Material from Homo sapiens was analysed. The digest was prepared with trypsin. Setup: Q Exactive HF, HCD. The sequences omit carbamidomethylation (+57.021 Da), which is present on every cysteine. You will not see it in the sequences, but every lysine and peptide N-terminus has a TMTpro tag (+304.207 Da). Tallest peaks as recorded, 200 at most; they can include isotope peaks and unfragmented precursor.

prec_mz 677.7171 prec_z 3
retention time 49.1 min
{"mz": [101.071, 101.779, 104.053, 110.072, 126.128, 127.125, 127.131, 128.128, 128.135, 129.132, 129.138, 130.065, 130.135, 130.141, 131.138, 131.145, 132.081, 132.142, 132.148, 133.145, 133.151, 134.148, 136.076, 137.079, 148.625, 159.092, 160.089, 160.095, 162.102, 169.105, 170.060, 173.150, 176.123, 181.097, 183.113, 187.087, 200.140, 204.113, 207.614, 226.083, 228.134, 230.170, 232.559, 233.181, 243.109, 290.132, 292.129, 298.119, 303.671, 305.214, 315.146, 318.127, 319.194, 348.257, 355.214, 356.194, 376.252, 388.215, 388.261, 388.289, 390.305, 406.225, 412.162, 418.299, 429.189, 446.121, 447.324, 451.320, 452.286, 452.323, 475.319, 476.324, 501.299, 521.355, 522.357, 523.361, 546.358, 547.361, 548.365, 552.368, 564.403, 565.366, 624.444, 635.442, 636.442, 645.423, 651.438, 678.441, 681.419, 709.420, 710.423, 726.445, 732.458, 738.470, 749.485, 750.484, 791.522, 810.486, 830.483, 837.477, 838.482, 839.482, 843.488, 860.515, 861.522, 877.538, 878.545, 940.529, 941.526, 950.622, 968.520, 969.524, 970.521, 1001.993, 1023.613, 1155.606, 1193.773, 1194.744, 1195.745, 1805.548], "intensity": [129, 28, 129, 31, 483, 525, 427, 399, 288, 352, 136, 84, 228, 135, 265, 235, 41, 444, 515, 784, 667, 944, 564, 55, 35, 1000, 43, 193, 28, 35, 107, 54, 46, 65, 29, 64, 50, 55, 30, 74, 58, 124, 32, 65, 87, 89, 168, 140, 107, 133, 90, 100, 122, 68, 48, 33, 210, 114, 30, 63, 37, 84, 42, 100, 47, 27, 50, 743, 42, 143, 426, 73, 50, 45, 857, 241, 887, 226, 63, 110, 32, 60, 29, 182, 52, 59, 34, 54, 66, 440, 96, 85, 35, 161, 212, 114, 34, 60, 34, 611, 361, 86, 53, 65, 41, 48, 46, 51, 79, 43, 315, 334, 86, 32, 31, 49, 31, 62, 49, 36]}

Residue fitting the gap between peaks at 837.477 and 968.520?
The gap amounts to 131.043; the matching residue is methionine (M) at residue mass 131.040.

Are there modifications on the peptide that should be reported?
No modification to report.

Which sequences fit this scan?
AVAYQMWQNLAK, 0.99

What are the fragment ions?
451.320 -> y1 | 522.357 -> y2 | 635.442 -> y3 | 749.485 -> y4 | 877.538 -> y5 | 376.252 -> b1 | 475.319 -> b2 | 546.358 -> b3 | 709.420 -> b4 | 837.477 -> b5 | 968.520 -> b6 | 732.458 -> y4-NH3 | 860.515 -> y5-NH3 | 348.257 -> a1 | 447.324 -> a2 | 940.529 -> a6 | 200.140 -> internal NL-CO | 228.134 -> internal NL | 243.109 -> internal QN | 290.132 -> internal MW-CO | 292.129 -> internal YQ | 315.146 -> internal WQ | 318.127 -> internal MW | 356.194 -> internal QNL | 429.189 -> internal WQN | 101.071 -> immonium Q | 104.053 -> immonium M | 136.076 -> immonium Y | 159.092 -> immonium W | 305.214 -> whole tag | 126.128 -> tag reporter | 127.125 -> tag reporter | 127.131 -> tag reporter | 128.128 -> tag reporter | 128.135 -> tag reporter | 129.132 -> tag reporter | 129.138 -> tag reporter | 130.135 -> tag reporter | 130.141 -> tag reporter | 131.138 -> tag reporter | 131.145 -> tag reporter | 132.142 -> tag reporter | 132.148 -> tag reporter | 133.145 -> tag reporter | 133.151 -> tag reporter | 134.148 -> tag reporter | 137.079 -> immonium Y 13C | 160.095 -> immonium W 13C | 452.323 -> y1 13C | 476.324 -> b2 13C | 523.361 -> y2 13C | 547.361 -> b3 13C | 548.365 -> b3 13C2 | 636.442 -> y3 13C | 710.423 -> b4 13C | 750.484 -> y4 13C | 838.482 -> b5 13C | 839.482 -> b5 13C2 | 861.522 -> y5-NH3 13C | 878.545 -> y5 13C | 969.524 -> b6 13C | 970.521 -> b6 13C2

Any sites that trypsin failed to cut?
No, none.

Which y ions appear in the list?
y1, y2, y3, y4 and y5.

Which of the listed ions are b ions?
b1, b2, b3, b4, b5 and b6.

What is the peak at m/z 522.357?
The annotation at m/z 522.357 is y2, which stands for the last 2 residues (AK), charge 1+.